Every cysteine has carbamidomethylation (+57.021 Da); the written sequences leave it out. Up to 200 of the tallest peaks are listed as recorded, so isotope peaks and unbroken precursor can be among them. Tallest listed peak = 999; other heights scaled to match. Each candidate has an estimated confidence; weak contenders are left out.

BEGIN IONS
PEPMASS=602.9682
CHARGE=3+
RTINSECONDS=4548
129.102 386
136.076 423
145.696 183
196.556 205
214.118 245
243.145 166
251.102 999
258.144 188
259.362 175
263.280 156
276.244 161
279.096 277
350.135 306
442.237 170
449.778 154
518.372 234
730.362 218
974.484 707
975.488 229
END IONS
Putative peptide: DYAAAVNKPFPEIDEK
Reliability: 90%
Molecular formula: C82H123N19O27 | Monoisotopic mass: 1805.8836 Da | Matched intensity: 74% | Bond coverage: 4 of 15 | Neutral mass: 1805.883 Da
Fragment matches: 251.102 -> a2 | 974.484 -> y8 | 136.076 -> Y immonium | 129.102 -> y1-H2O | 350.135 -> b3 | 279.096 -> b2 | 214.118 -> internal VN | 975.488 -> y8 isotope | 730.362 -> y6 | 258.144 -> y2-H2O | 243.145 -> internal NK

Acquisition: Sampled organism(s): Sparus aurata. Recorded for this sample: material: liver; trial: overcrowding; time: 54 days. The proteins had been digested by trypsin. Tandem mass spectra were obtained on Q Exactive.